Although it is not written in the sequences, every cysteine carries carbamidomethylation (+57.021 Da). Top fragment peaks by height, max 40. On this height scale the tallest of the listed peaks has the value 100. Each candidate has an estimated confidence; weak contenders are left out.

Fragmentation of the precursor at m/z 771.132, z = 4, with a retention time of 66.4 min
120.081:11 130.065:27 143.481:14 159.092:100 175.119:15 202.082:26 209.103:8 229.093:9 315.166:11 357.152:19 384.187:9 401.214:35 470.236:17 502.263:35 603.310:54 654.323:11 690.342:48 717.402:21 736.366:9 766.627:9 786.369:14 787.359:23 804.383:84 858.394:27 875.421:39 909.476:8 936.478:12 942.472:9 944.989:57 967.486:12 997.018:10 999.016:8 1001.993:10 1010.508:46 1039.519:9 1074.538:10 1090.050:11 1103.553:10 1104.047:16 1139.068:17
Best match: NNQLLLIK[+42.0470]SFHNFFDM[+15.9949]WANSTTPER
Match confidence: 0.25
Could also be: NNQLLLIK[+42.0470]SFHNFFDMW[+15.9949]ANSTTPER 0.05
The peaks do not settle the modification site.
Measured neutral mass: 3080.499 Da
Assigned peaks, assuming the first: 175.119 [y1], 401.214 [y3], 502.263 [y4], 603.310 [y5], 690.342 [y6], 804.383 [y7], 875.421 [y8], 229.093 [b2], 357.152 [b3], 470.236 [b4], 384.187 [y3-NH3], 786.369 [y7-H2O], 787.359 [y7-NH3], 858.394 [y8-NH3], 766.627 [parent-H2O^4+], 202.082 [internal NS], 120.081 [imm F], 159.092 [imm W]

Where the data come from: Origin (species): Caenorhabditis elegans. Recombinant proteins cross-linked with 0.5 mM BS3, cross-linked bands excised from SDS-PAGE, in-gel trypsin digest; Vanquish Neo with 50 cm µPAC Neo column, 60 min gradient; Orbitrap Ascend DDA, stepped HCD. Sample details: treatment: BS3 cross-linking; dose: 0.5 mM BS3; extract: in-gel trypsin digest of cross-linked bands. The proteins were cleaved with trypsin. Acquired on Orbitrap Ascend.